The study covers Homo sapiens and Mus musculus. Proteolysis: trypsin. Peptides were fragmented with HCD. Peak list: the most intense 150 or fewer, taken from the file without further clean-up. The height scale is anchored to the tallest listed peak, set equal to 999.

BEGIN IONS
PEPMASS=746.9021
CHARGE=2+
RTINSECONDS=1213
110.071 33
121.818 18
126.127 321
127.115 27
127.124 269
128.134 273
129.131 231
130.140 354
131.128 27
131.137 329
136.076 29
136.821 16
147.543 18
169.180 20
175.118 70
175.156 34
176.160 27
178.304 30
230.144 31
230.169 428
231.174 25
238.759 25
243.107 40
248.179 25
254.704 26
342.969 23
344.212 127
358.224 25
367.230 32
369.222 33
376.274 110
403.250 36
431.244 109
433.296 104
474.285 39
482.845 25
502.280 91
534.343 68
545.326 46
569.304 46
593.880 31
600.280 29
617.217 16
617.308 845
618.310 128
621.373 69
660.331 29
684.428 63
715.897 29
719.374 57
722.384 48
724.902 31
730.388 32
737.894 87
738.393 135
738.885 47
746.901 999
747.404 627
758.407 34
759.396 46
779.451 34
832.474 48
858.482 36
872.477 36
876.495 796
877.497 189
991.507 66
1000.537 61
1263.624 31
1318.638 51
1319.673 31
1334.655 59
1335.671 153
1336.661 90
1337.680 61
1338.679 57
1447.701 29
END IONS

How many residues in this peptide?
11 residues.

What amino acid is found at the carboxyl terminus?
The residue is lysine (K).

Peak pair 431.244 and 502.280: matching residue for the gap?
With a residue mass of 71.037, alanine (A) matches the gap of 71.036.

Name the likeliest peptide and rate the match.
[+229.1629]-NSADPGTSTGK[+229.1629], probability 99%

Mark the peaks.
376.274 (y1) | 433.296 (y2) | 534.343 (y3) | 621.373 (y4) | 876.495 (y7) | 344.212 (b1) | 431.244 (b2) | 502.280 (b3) | 617.308 (b4) | 858.482 (y7-18) | 600.280 (b4-17) | 403.250 (a2) | 474.285 (a3) | 737.894 (precursor-18^2) | 738.393 (precursor-17^2) | 746.901 (precursor^2) | 230.169 (whole tag) | 126.127 (reporter) | 127.124 (reporter) | 128.134 (reporter) | 129.131 (reporter) | 130.140 (reporter) | 131.137 (reporter) | 231.174 (whole tag isotope) | 618.310 (b4 isotope) | 747.404 (precursor^2 isotope) | 877.497 (y7 isotope)

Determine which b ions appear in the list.
b1, b2, b3 and b4.

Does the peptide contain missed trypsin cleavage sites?
The peptide contains none.

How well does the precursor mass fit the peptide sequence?
The calculated value is m/z 746.9040, and the resulting error is -2.6 ppm.